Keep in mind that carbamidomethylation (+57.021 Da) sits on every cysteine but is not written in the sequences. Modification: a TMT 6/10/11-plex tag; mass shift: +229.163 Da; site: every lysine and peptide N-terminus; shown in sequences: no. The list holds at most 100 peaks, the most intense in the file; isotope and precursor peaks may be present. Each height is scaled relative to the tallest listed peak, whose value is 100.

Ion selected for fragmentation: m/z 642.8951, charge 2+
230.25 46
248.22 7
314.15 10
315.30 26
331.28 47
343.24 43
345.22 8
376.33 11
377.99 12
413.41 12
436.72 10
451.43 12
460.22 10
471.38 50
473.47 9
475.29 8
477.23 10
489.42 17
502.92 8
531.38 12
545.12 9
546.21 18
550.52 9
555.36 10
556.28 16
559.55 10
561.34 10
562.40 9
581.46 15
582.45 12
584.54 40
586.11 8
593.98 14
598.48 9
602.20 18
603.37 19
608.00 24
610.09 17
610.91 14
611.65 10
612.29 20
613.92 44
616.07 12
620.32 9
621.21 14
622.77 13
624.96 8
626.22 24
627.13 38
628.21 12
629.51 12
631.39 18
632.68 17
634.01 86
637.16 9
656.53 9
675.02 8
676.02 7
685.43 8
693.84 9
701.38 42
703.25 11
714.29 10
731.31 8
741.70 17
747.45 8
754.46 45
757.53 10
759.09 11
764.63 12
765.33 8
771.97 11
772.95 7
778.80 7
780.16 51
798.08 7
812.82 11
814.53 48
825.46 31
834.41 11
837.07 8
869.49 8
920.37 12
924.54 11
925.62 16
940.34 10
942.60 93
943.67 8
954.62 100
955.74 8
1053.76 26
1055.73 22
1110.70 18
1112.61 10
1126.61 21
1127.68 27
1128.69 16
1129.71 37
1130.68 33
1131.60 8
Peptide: IQLGLAEVGR [99%]
Mods: only the fixed ones
Formula: C54[13C]4H102N15[15N]O16
Mass error: -0.6 ppm
Intensity explained: 39%
Bond coverage: 8 of 9
Source protein: Microtubule-associated protein (PAPYR_2666, A0ABQ8UT06)
Protein positions: 1198-1207
Observed mass: 1283.776 Da
Annotated peaks: y3 at 331.28, y4 at 460.22, y5 at 531.38, y7 at 701.38, y8 at 814.53, y9 at 942.60, b1 at 343.24, b2 at 471.38, b3 at 584.54, b5 at 754.46, b6 at 825.46, b7 at 954.62, b8 at 1053.76, b9 at 1110.70, a1 at 315.30, precursor-H2O++ at 634.01, y9 M+1 at 943.67, b7 M+1 at 955.74

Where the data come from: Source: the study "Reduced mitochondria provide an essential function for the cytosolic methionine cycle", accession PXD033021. The sample analysed here came from Paratrimastix pyriformis. Conditions of this sample: material: cells; tmt channels: differential centrifugation subcellular fractions (LOPIT). enzyme=trypsin. Measured on Orbitrap Fusion (CID). Low-resolution MS/MS; allow 0.5 m/z on fragment masses.